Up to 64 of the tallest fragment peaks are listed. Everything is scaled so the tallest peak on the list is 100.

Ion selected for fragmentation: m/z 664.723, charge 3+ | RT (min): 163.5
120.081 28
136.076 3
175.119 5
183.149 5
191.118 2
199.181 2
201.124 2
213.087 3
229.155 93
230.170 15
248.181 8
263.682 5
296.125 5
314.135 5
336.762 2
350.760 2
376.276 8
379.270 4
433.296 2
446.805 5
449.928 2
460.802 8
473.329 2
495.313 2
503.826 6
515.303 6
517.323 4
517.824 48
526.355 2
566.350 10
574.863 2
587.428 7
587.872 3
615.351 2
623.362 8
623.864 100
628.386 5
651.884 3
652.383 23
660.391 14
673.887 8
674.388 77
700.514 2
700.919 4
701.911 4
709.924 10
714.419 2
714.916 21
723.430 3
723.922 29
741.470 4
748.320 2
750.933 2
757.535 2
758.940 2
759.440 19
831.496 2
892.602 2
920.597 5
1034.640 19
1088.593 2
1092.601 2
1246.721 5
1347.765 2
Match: [TMT6plex]-K[TMT6plex]IGYNPDTVAFVPI [99%]
Formula: C89[13C]8H152N18[15N]2O24
Theoretical neutral mass: 1991.1497 Da
Share of listed intensity explained: 75%
Observed mass: 1991.147 Da
Cleavage: one end was not made by the enzyme
Residues whose order the peaks leave open: F11-V12, P13-I14
Explained peaks: b7(2+) (623.864); y2 (229.155); b8(2+) (674.388); b5(2+) (517.824); b9(2+) (723.922); imm(F) (120.081); b9-H2O(2+) (714.916); b10(2+) (759.440); b5 (1034.640); whole tag (230.170); b6(2+) (566.350); b4(2+) (460.802); b1 (587.428); PDT-H2O internal (296.125); PDT internal (314.135); b4 (920.597); b7 (1246.721); b3(2+) (379.270); PD internal (213.087); imm(Y) (136.076); b2 (700.514); b3 (757.535); b2(2+) (350.760); TV internal (201.124); b8 (1347.765); b10-NH3(2+) (750.933); a4 (892.602); b7-NH3(2+) (615.351)

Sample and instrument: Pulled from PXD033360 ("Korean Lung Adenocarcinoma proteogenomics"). The origin of the sample is Homo sapiens. Digest: trypsin. The mass spectrometer used was Q Exactive, with HCD as the fragmentation method.